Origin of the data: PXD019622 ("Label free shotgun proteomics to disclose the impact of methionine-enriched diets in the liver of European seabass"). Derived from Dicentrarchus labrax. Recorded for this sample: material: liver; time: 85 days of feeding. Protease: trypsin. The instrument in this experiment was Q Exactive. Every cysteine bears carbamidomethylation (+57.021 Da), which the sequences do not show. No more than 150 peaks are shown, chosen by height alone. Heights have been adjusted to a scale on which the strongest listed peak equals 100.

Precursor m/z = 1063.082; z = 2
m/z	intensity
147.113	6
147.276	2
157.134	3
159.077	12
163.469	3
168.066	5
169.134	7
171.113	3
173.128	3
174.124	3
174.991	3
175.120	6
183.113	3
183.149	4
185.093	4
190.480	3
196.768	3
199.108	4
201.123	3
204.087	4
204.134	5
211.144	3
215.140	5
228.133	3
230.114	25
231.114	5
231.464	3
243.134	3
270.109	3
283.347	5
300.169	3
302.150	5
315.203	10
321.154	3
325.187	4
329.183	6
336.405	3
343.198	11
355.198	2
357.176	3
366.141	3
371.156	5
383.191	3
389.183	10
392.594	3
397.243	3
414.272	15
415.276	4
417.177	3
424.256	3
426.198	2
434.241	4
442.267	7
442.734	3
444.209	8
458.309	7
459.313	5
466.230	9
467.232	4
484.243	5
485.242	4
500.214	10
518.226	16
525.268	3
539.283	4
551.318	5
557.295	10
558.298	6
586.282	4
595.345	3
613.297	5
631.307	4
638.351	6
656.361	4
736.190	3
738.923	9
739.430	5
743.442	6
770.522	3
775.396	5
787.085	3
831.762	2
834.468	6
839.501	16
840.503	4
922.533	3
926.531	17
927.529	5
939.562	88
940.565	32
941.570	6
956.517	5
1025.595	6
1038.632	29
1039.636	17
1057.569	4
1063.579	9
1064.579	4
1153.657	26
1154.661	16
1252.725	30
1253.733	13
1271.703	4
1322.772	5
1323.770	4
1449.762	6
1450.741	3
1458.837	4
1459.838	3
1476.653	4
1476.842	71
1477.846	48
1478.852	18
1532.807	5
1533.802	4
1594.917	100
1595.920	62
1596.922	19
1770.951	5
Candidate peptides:
1) ESAFTIPGPSLVSPVQTPIGK [probable]
PTMs: none | Chemical formula: C97H157N23O30 | Theoretical neutral mass: 2124.1467 Da | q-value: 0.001 | Observed mass: 2124.149 Da | Order not shown by the fragments: E1-I6, P7-G8, P9-L11, P14-T17, P18-I19
What each peak is: y(1) (147.113) | y(2) (204.134) | b(3)-H2O (270.109) | internal PVQ (325.187) | internal VQT (329.183) | internal GPSL (355.198) | y(4)-NH3 (397.243) | y(4) (414.272) | y(4) isotope (415.276) | b(4)-H2O (417.177) | b(5)-H2O (518.226) | internal PGPSLV (551.318) | b(6)-H2O (631.307) | y(15)++ (738.923) | y(15)++ isotope (739.430) | y(8) (839.501) | y(8) isotope (840.503) | y(9) (926.531) | y(9) isotope (927.529) | y(10) (1025.595) | y(13) (1322.772) | y(13) isotope (1323.770) | y(15)-H2O (1458.837) | y(15)-H2O isotope (1459.838) | y(15) (1476.842) | y(15) isotope (1477.846) | y(15) 2nd isotope (1478.852)